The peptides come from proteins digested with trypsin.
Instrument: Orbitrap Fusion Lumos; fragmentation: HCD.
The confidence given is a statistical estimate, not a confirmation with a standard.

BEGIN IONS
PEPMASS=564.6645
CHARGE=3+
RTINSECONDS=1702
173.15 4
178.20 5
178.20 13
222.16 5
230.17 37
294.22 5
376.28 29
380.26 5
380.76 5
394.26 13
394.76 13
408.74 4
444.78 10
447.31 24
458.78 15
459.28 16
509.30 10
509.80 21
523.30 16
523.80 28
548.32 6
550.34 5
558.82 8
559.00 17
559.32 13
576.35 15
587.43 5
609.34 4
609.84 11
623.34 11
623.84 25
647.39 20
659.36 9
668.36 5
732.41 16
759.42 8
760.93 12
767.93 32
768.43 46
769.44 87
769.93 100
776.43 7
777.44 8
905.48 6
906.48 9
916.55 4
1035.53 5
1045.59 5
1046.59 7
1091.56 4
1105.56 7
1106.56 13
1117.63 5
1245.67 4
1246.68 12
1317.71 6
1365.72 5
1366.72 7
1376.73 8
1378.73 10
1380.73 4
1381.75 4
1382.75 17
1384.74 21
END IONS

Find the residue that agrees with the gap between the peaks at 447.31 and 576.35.
The gap comes to 129.04. The residue that fits is glutamate (E), residue mass 129.04.

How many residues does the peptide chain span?
Number of residues: 9.

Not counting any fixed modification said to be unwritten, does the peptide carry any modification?
Yes. Mods: a TMT 6/10/11-plex tag on the N-terminus, a TMT 6/10/11-plex tag on K1 and a TMT 6/10/11-plex tag on K9.

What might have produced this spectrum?
1) [TMT6plex]-K[TMT6plex]AEEEAEAK[TMT6plex], very strong

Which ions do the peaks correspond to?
{"y1": 376.28, "y2": 447.31, "y3": 576.35, "y4": 647.39, "y5": 776.43, "y6": 905.48, "y8": 1105.56, "b1": 587.43, "b1^2": 294.22, "b3^2": 394.26, "b4": 916.55, "b4^2": 458.78, "b5": 1045.59, "b5^2": 523.30, "b6^2": 558.82, "b7": 1245.67, "b7^2": 623.34, "whole tag": 230.17, "b3^2 iso1": 394.76, "b4^2 iso1": 459.28}

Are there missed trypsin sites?
1 found, after K1.

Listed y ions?
y1, y2, y3, y4, y5, y6 and y8.

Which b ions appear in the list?
b1, b3, b4, b5, b6 and b7.